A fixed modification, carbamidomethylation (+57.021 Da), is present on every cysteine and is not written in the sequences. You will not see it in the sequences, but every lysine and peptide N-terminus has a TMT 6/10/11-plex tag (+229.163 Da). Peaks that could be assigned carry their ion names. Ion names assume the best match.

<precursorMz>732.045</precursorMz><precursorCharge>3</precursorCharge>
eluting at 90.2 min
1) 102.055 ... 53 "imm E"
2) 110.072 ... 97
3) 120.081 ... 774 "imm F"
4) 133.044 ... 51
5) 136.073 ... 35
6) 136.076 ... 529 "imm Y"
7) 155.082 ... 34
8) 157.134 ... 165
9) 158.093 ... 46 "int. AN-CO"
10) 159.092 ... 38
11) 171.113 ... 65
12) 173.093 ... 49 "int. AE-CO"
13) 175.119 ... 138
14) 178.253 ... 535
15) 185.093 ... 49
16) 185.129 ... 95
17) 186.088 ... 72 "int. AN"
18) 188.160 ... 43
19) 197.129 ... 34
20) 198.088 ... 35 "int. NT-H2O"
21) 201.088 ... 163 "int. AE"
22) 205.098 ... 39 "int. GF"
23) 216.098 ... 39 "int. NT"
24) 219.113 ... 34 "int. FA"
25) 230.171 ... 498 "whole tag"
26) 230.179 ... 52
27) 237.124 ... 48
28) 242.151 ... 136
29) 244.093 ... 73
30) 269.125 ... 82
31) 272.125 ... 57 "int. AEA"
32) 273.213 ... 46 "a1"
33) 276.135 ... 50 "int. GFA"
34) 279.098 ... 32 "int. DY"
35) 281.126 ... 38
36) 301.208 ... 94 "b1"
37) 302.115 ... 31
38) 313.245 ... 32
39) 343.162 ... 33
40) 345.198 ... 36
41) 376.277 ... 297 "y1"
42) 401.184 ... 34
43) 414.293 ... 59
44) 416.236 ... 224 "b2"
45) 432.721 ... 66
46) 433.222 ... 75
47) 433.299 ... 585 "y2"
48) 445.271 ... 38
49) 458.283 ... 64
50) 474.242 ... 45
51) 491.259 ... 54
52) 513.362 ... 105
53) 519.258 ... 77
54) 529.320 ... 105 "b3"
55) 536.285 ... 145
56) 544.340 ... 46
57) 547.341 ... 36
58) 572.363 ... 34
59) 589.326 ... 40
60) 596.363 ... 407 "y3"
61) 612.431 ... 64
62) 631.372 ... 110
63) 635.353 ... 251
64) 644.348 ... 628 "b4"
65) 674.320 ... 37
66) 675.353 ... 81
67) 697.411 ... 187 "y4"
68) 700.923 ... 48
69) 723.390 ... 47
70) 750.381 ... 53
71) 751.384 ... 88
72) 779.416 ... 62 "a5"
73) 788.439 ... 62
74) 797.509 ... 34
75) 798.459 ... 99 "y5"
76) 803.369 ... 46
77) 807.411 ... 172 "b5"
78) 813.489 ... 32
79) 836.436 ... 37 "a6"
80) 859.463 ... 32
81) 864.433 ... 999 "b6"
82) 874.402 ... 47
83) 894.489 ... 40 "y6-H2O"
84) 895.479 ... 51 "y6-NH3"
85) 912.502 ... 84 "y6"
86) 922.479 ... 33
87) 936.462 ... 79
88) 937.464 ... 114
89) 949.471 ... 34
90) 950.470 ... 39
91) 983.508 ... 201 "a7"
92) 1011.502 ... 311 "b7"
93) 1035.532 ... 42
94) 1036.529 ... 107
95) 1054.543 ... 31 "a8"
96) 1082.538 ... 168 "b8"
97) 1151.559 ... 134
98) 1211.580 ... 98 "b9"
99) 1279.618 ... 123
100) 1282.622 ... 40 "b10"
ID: ADIDYGFAEANTTYGK, probability 99%
Mods: only the fixed ones
Elemental formula: C93[13C]8H150N20[15N]2O32
Theoretical neutral mass: 2193.0996 Da

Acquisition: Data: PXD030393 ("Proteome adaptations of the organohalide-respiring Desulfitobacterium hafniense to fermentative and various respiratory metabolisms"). Sample source (organism): Desulfitobacterium hafniense DCB-2. Proteins were digested with trypsin. Spectra were acquired by HCD fragmentation; the instrument was Orbitrap Fusion Lumos.